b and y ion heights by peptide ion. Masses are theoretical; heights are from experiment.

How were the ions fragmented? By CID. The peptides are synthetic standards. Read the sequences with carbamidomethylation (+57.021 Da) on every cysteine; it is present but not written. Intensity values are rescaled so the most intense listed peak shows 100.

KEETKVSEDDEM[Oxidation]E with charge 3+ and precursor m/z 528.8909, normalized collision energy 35
{148.060, 1} (y1),
{194.097, 1} (b3++),
{258.145, 1} (b2),
{295.096, 4} (y2),
{308.669, 1} (b5++),
{358.203, 1} (b6++),
{387.187, 1} (b3),
{401.719, 1} (b7++),
{424.138, 1} (y3),
{466.240, 2} (b8++),
{488.235, 1} (b4),
{539.165, 1} (y4),
{581.267, 16} (b10++),
{599.743, 1} (y10++),
{616.330, 1} (b5),
{645.788, 15} (b11++),
{654.192, 1} (y5),
{664.264, 1} (y11++),
{715.398, 1} (b6),
{719.306, 100} (b12++),
{728.785, 1} (y12++),
{783.235, 1} (y6),
{802.430, 1} (b7),
{870.267, 1} (y7),
{931.473, 1} (b8),
{969.335, 1} (y8),
{1046.500, 1} (b9),
{1097.430, 1} (y9),
{1161.527, 1} (b10),
{1290.570, 1} (b11)

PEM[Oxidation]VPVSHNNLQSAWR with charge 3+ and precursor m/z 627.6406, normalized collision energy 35
{181.103, 1} (y2++),
{227.103, 9} (b2),
{260.137, 1} (y4++),
{324.167, 1} (y5++),
{361.198, 3} (y2),
{374.138, 20} (b3),
{432.235, 4} (y3),
{447.213, 5} (b8++),
{473.206, 20} (b4),
{494.752, 2} (y8++),
{504.234, 12} (b9++),
{519.267, 16} (y4),
{561.256, 18} (b10++),
{563.281, 14} (y9++),
{570.259, 4} (b5),
{606.797, 54} (y10++),
{647.326, 25} (y5),
{656.331, 2} (y11++),
{669.328, 4} (b6),
{681.827, 5} (b12++),
{704.858, 100} (y12++),
{725.343, 1} (b13++),
{754.392, 26} (y13++),
{756.360, 6} (b7),
{760.410, 8} (y6),
{760.862, 8} (b14++),
{827.910, 61} (y14++),
{853.901, 2} (b15++),
{874.453, 14} (y7),
{892.431, 17} (y15++),
{893.419, 3} (b8),
{988.496, 11} (y8),
{1007.461, 1} (b9),
{1121.504, 1} (b10),
{1125.555, 2} (y9),
{1212.587, 2} (y10),
{1234.589, 1} (b11),
{1408.708, 1} (y12)

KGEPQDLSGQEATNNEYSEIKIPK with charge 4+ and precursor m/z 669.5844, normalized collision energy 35
{200.148, 1} (y5+++),
{243.162, 1} (y6+++),
{243.176, 1} (y4++),
{244.166, 4} (y2),
{272.173, 1} (y7+++),
{315.166, 6} (b3),
{326.527, 3} (y8+++),
{328.156, 1} (b6++),
{357.250, 4} (y3),
{369.541, 1} (y9+++),
{384.698, 5} (b7++),
{407.556, 2} (y10+++),
{412.219, 3} (b4),
{428.214, 12} (b8++),
{445.570, 2} (y11+++),
{456.725, 6} (b9++),
{479.252, 4} (y12+++),
{485.345, 3} (y4),
{489.287, 2} (y8++),
{520.754, 32} (b10++),
{540.278, 15} (b5),
{553.808, 3} (y9++),
{585.275, 39} (b11++),
{588.632, 19} (y15+++),
{598.429, 5} (y5),
{607.639, 12} (y16+++),
{610.830, 14} (y10++),
{620.794, 27} (b12++),
{636.650, 31} (y17+++),
{655.305, 25} (b6),
{718.375, 54} (y12++),
{727.471, 6} (y6),
{728.339, 4} (b14++),
{753.894, 100} (y13++),
{768.389, 23} (b7),
{785.361, 2} (b15++),
{787.724, 21} (y21+++),
{811.391, 6} (b22+++),
{814.503, 7} (y7),
{818.415, 96} (y14++),
{830.738, 4} (y22+++),
{843.742, 7} (b23+++),
{849.745, 54} (y23+++),
{849.882, 54} (b16++),
{855.421, 24} (b8),
{882.444, 22} (y15++),
{910.955, 26} (y16++),
{912.442, 14} (b9),
{931.414, 2} (b17++),
{954.471, 34} (y17++),
{977.567, 5} (y8),
{1011.013, 1} (y18++),
{1039.451, 1} (b19++),
{1040.501, 6} (b10),
{1068.526, 2} (y19++),
{1095.993, 3} (b20++),
{1106.609, 1} (y9),
{1169.543, 1} (b11),
{1220.652, 1} (y10),
{1240.580, 1} (b12),
{1245.603, 1} (y22++),
{1334.695, 1} (y11),
{1341.628, 1} (b13)

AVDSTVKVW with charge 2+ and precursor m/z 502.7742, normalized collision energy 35
{171.113, 26} (b2),
{205.097, 44} (y1),
{266.168, 1} (y4++),
{286.140, 23} (b3),
{304.166, 23} (y2),
{351.195, 1} (b7++),
{360.208, 1} (y6++),
{373.172, 12} (b4),
{400.729, 2} (b8++),
{417.721, 3} (y7++),
{432.261, 26} (y3),
{467.256, 3} (y8++),
{474.219, 27} (b5),
{531.329, 53} (y4),
{573.288, 18} (b6),
{632.377, 24} (y5),
{701.383, 13} (b7),
{719.409, 25} (y6),
{800.451, 100} (b8),
{834.436, 100} (y7),
{933.504, 1} (y8)

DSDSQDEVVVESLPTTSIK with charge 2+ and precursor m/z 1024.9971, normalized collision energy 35
{318.093, 1} (b3),
{347.229, 2} (y3),
{405.125, 1} (b4),
{448.277, 2} (y4),
{488.271, 1} (y9++),
{533.184, 2} (b5),
{537.806, 1} (y10++),
{549.324, 1} (y5),
{587.340, 1} (y11++),
{636.874, 1} (y12++),
{646.377, 70} (y6),
{648.211, 3} (b6),
{701.395, 1} (y13++),
{758.909, 1} (y14++),
{759.461, 29} (y7),
{777.253, 6} (b7),
{822.938, 1} (y15++),
{846.493, 40} (y8),
{876.322, 30} (b8),
{923.968, 1} (y17++),
{967.484, 1} (y18++),
{975.390, 100} (b9),
{975.536, 100} (y9),
{1074.459, 89} (b10),
{1074.604, 89} (y10),
{1173.672, 49} (y11),
{1203.501, 21} (b11),
{1272.741, 19} (y12),
{1290.533, 15} (b12),
{1401.784, 4} (y13),
{1403.617, 15} (b13),
{1500.670, 1} (b14),
{1516.810, 6} (y14),
{1601.718, 1} (b15),
{1644.869, 1} (y15),
{1702.765, 2} (b16),
{1731.901, 1} (y16),
{1789.797, 1} (b17),
{1902.881, 1} (b18)

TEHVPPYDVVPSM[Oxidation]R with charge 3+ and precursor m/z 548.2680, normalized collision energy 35
{161.581, 1} (y2++),
{175.119, 1} (y1),
{184.582, 1} (b3++),
{205.097, 1} (y3++),
{231.098, 1} (b2),
{234.116, 1} (b4++),
{253.623, 10} (y4++),
{282.642, 1} (b5++),
{303.157, 4} (y5++),
{322.154, 1} (y2),
{331.169, 1} (b6++),
{352.692, 1} (y6++),
{368.156, 1} (b3),
{409.186, 2} (y3),
{410.205, 1} (y7++),
{412.701, 1} (b7++),
{467.225, 1} (b4),
{470.214, 4} (b8++),
{491.737, 1} (y8++),
{506.239, 69} (y4),
{519.748, 41} (b9++),
{564.278, 1} (b5),
{569.282, 100} (b10++),
{588.790, 1} (y10++),
{605.308, 7} (y5),
{617.809, 1} (b11++),
{638.324, 1} (y11++),
{661.325, 1} (b12++),
{661.330, 1} (b6),
{704.376, 2} (y6),
{706.853, 1} (y12++),
{734.842, 1} (b13++),
{771.375, 1} (y13++),
{819.403, 1} (y7),
{824.394, 1} (b7),
{939.421, 3} (b8),
{982.466, 1} (y8),
{1038.489, 6} (b9),
{1079.519, 1} (y9),
{1137.557, 4} (b10)

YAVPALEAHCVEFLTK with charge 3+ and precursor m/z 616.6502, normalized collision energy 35
{235.108, 9} (b2),
{248.160, 1} (y2),
{334.176, 7} (b3),
{361.245, 1} (y3),
{431.229, 1} (b4),
{502.266, 1} (b5),
{508.313, 1} (y4),
{517.260, 1} (y8++),
{552.779, 1} (y9++),
{637.356, 1} (y5),
{670.819, 1} (b12++),
{673.842, 1} (y11++),
{709.361, 1} (y12++),
{744.353, 1} (b13++),
{744.393, 1} (b7),
{757.887, 100} (y13++),
{800.895, 1} (b14++),
{807.421, 24} (y14++),
{815.430, 1} (b8),
{842.940, 4} (y15++),
{851.419, 1} (b15++),
{896.455, 1} (y7),
{952.489, 1} (b9),
{1033.514, 1} (y8),
{1104.551, 1} (y9),
{1233.593, 1} (y10)

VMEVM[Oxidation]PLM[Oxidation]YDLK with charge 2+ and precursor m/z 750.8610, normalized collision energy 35
{231.116, 5} (b2),
{260.197, 3} (y2),
{360.159, 15} (b3),
{375.224, 3} (y3),
{448.233, 2} (y7++),
{459.227, 10} (b4),
{521.751, 4} (y8++),
{538.287, 13} (y4),
{571.285, 9} (y9++),
{606.263, 31} (b5),
{635.807, 12} (y10++),
{685.323, 9} (y5),
{701.327, 11} (y11++),
{703.315, 1} (b6),
{798.407, 2} (y6),
{816.399, 4} (b7),
{895.459, 100} (y7),
{963.435, 8} (b8),
{1042.495, 55} (y8),
{1126.498, 2} (b9),
{1141.563, 20} (y9),
{1241.525, 7} (b10),
{1270.606, 12} (y10),
{1354.609, 4} (b11)

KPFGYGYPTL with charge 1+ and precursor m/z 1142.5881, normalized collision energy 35
{330.202, 5} (y3),
{373.223, 1} (b3),
{430.245, 1} (b4),
{493.266, 2} (y4),
{550.287, 1} (y5),
{593.308, 10} (b5),
{650.330, 6} (b6),
{713.350, 1} (y6),
{770.372, 9} (y7),
{813.393, 100} (b7),
{910.446, 5} (b8),
{917.440, 6} (y8),
{1011.493, 11} (b9),
{1014.493, 10} (y9)

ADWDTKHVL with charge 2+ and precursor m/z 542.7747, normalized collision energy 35
{187.071, 5} (b2),
{231.170, 10} (y2),
{248.666, 1} (y4++),
{299.190, 1} (y5++),
{359.164, 1} (b6++),
{368.229, 8} (y3),
{373.151, 3} (b3),
{427.693, 28} (b7++),
{449.743, 100} (y7++),
{477.227, 81} (b8++),
{488.178, 8} (b4),
{496.324, 6} (y4),
{507.256, 18} (y8++),
{589.225, 4} (b5),
{597.372, 16} (y5),
{712.399, 17} (y6),
{717.320, 1} (b6),
{854.379, 10} (b7),
{898.478, 7} (y7),
{953.448, 2} (b8),
{1013.505, 1} (y8)

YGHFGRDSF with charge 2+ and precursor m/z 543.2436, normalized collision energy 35
{166.086, 1} (y1),
{221.092, 1} (b2),
{253.113, 1} (b4++),
{253.118, 1} (y2),
{291.138, 1} (y5++),
{358.151, 13} (b3),
{359.675, 4} (b6++),
{364.672, 1} (y6++),
{368.145, 1} (y3),
{417.188, 5} (b7++),
{433.201, 100} (y7++),
{460.704, 14} (b8++),
{461.712, 11} (y8++),
{505.219, 8} (b4),
{524.246, 2} (y4),
{562.241, 1} (b5),
{581.268, 22} (y5),
{718.342, 1} (b6),
{728.336, 30} (y6),
{833.369, 1} (b7),
{865.395, 1} (y7),
{920.401, 1} (b8),
{922.417, 1} (y8)

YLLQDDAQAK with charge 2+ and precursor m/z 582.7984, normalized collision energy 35
{218.150, 3} (y2),
{277.155, 42} (b2),
{324.153, 1} (y6++),
{346.208, 2} (y3),
{388.183, 2} (y7++),
{390.239, 11} (b3),
{417.246, 6} (y4),
{444.725, 40} (y8++),
{501.267, 5} (y9++),
{518.297, 15} (b4),
{532.273, 9} (y5),
{633.324, 6} (b5),
{647.299, 40} (y6),
{748.351, 3} (b6),
{775.358, 51} (y7),
{819.388, 2} (b7),
{888.442, 100} (y8),
{947.447, 4} (b8),
{1001.526, 4} (y9),
{1018.484, 3} (b9)